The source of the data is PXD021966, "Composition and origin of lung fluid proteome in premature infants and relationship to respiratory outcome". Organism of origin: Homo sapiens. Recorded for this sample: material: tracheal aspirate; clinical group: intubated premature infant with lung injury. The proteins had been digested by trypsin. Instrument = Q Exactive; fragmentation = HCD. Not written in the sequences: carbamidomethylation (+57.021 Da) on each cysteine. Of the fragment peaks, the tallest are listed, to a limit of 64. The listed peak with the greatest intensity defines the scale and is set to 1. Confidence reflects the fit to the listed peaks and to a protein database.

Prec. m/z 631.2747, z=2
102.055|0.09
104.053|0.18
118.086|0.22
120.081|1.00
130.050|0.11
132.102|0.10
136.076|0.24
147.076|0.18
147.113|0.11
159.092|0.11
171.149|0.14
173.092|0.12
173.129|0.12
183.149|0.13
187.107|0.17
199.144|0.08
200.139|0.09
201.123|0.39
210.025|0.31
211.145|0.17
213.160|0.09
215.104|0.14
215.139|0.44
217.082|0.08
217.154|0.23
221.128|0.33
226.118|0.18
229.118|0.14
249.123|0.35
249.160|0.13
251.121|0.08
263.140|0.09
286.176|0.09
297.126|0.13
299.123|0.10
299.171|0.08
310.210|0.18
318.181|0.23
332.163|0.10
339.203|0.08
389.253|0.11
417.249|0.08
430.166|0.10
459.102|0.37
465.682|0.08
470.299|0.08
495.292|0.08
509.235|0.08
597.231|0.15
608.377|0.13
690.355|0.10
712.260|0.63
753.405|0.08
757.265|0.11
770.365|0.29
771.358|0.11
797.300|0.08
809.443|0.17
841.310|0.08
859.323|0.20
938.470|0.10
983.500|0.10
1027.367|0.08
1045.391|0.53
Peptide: TM(ox)GYQDFADVV
Conf.: 0.99
Monoisotopic mass: 1260.5333 Da | Precursor mass error: +1.3 ppm | Matched intensity: 32% | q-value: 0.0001 | From protein: Complement factor I (CFI, P05156) | Precursor neutral mass: 1260.535 Da | Peptide ends: one end was not made by the enzyme | Order not shown by the fragments: T1-Q5, A8-D9
Peak annotations:
118.086	y1 +V
217.154	y2 +V
597.231	b5
712.260	b6 +D
859.323	b7 +F
1045.391	b9 +AD
199.144	y2-H2O
841.310	b7-H2O
104.053	imm(M)
120.081	imm(F)
136.076	imm(Y)